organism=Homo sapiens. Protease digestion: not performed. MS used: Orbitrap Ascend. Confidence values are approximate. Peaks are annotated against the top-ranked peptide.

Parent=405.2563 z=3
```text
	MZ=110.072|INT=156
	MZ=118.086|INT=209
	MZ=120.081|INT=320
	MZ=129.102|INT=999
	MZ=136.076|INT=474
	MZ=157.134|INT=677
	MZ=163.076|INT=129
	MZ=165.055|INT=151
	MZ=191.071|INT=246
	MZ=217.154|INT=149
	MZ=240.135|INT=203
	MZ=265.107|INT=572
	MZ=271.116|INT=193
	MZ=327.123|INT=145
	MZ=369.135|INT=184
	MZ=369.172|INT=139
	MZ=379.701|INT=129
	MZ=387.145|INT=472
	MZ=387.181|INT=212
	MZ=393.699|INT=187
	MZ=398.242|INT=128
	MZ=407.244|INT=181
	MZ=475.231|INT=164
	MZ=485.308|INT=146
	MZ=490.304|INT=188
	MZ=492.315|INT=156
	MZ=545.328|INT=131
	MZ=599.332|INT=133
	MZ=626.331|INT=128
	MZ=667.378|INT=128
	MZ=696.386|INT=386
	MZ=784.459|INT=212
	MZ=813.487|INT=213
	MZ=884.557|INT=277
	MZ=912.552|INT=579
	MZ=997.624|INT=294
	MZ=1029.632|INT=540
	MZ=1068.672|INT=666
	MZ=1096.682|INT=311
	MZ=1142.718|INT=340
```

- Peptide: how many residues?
  11 residues in total.

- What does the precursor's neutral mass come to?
  With 1.00728 as the proton mass, (m/z − 1.00728) × 3 = 1212.747 Da.

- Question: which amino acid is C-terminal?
  Valine (V)

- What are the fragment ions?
  118.086 is y1, 157.134 is a2, 217.154 is y2, 485.308 is int. LKDK, 490.304 is b9-H2O(2+), 545.328 is y5, 997.624 is b9, 1029.632 is y9, 1096.682 is b10, 1142.718 is y10

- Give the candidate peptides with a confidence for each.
  #1 ALKDKIEKAVV [95%]

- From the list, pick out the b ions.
  b9 and b10.

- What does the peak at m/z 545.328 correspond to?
  m/z 545.328 is identified as y5, representing the last 5 residues (EKAVV), charge 1+.

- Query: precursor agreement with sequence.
  +2.4 ppm, based on a calculated m/z of 405.2553.

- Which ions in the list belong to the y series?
  y1, y2, y5, y9 and y10.